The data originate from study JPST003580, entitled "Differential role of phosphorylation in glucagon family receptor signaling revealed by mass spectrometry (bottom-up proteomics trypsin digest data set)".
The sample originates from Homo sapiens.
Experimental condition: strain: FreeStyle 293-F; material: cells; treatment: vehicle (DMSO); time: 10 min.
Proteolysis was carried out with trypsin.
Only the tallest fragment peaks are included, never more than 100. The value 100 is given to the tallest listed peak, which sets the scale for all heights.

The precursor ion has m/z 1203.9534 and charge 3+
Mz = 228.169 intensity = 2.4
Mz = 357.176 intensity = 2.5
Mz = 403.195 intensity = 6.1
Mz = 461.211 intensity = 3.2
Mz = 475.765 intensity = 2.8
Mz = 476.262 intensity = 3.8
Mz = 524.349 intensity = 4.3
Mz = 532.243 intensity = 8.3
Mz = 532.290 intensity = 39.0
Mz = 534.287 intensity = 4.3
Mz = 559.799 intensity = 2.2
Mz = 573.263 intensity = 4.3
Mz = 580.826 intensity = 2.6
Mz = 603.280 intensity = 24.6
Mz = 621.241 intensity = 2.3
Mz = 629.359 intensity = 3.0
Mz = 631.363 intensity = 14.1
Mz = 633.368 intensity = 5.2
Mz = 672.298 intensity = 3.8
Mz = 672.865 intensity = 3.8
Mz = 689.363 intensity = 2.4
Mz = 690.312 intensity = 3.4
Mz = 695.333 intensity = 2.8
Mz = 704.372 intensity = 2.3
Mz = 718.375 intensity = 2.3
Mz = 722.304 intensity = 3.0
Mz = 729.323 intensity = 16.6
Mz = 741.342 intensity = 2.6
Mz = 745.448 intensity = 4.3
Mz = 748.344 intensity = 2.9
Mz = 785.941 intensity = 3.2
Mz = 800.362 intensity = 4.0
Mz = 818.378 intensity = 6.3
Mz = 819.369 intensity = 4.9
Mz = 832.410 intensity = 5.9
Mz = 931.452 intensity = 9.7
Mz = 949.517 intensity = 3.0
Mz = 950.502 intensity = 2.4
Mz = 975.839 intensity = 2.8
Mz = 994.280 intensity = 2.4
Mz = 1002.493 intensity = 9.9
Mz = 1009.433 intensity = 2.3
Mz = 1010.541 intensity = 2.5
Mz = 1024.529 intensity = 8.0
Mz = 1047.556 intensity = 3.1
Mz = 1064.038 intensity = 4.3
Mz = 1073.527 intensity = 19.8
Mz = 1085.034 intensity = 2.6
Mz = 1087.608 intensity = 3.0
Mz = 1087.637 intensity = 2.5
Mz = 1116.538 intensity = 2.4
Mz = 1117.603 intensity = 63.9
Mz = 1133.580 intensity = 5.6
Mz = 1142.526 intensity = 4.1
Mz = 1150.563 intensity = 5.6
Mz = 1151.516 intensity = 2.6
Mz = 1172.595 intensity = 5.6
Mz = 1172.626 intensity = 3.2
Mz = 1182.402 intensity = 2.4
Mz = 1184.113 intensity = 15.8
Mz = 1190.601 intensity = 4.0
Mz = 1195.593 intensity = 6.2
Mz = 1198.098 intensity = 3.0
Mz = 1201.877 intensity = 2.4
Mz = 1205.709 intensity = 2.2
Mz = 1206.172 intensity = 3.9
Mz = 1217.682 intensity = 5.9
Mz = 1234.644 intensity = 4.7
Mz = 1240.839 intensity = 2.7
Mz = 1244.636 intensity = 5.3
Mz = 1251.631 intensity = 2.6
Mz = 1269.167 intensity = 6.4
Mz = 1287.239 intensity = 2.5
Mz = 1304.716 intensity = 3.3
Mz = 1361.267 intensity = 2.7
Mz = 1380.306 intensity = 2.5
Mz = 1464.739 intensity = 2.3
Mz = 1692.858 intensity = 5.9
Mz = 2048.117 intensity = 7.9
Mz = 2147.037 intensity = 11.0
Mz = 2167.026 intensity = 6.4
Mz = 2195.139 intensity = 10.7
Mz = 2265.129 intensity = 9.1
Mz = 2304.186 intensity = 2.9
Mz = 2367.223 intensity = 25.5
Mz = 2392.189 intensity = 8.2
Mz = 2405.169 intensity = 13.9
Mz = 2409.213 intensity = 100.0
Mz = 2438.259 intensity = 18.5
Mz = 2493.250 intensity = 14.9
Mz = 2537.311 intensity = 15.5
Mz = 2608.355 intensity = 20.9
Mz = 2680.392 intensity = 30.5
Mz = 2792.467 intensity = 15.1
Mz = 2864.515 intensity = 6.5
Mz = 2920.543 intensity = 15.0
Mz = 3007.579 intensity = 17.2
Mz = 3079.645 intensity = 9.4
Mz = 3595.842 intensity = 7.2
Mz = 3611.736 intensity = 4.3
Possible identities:
1. [Acetyl]-AAAFEASGALAAVATAM[Oxidation]PAEHVAVQVPAPEPTPGPVR (fairly high, 90%)
Chemical formula: C160H253N43O50S; Theoretical neutral mass: 3608.8297 Da; Mass error: +2.4 ppm; Matched intensity: 46%; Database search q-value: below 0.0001; Organism: Homo sapiens; Measured neutral mass: 3608.838 Da; Order taken from the database: A1-F4, G8-A9, T15-A16, P18-A23, Q25-V26, P27-A28, P29-R37
Ion assignments: y11 = 1117.603; y23 = 2367.223; b6 = 603.280; y26 = 2608.355; b12 = 1073.527; y24 = 2438.259; y31 = 3007.579; b8-H2O = 729.323; y23++ = 1184.113; y25 = 2537.311; y28 = 2792.467; y30 = 2920.543; b26 = 2493.250; y21 = 2195.139; b11 = 1002.493; b10 = 931.452; b5 = 532.243; y20 = 2048.117; y25++ = 1269.167; b23 = 2167.026; b9 = 818.378; b4 = 403.195; b24++ = 1133.580; b13 = 1172.595; b9-H2O = 800.362; b7-H2O = 672.298; y13++ = 672.865; b7 = 690.312; y9 = 949.517